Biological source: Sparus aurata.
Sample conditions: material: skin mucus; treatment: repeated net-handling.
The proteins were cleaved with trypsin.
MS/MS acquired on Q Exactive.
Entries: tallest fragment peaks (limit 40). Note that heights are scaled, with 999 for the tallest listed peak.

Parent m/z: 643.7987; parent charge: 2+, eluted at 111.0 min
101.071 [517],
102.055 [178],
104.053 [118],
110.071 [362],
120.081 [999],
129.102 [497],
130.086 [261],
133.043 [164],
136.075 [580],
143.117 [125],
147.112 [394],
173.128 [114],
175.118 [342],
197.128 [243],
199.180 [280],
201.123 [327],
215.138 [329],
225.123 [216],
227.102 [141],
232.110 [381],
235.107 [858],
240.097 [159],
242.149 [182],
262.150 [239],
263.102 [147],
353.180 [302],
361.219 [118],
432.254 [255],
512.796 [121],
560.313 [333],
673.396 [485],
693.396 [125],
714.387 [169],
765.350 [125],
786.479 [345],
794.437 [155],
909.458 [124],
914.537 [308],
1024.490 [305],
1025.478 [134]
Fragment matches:
  175.118 y1 +R
  693.396 y5
  794.437 y6 +T
  909.458 y7 +D
  1024.490 y8 +D
  263.102 b2 +DF
  235.107 a2
  102.055 imm. E
  120.081 imm. F
  136.075 imm. Y
First choice: DFDDTYELIR
ID confidence: 0.99
Modified residues: none
Molecular formula: C57H83N13O21
Mass error: +0.2 ppm
Bonds covered: 5 of 9
Protein's organism: Sparus aurata
Residues the ladder does not order: D1-F2, Y6-I9
Likely interfering peptide: ELQQLLQAVSR (2+), giving y2 262.150, y3 361.219, y4 432.254, y5 560.313, y6 673.396, y7 786.479, y8 914.537